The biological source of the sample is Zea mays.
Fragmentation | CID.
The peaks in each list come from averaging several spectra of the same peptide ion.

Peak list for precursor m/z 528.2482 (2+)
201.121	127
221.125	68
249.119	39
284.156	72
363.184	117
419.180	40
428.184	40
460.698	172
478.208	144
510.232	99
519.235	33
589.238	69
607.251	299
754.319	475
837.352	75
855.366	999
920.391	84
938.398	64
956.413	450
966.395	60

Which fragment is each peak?
b2 at 201.121, internal TF-CO at 221.125, internal TF at 249.119, b3-H2O at 284.156, y3 at 363.184, y7-H2O^2 at 419.180, y7^2 at 428.184, y4 at 478.208, prec-H2O^2 at 519.235, y5-H2O at 589.238, y5 at 607.251, y6 at 754.319, y7-H2O at 837.352, y7 at 855.366, y8-H2O at 938.398, y8 at 956.413

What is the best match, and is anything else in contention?
VTTFEDSEK
Confidence: very strong, 99%

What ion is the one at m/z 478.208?
m/z 478.208, ion y4, the last 4 residues (DSEK), charge 1+.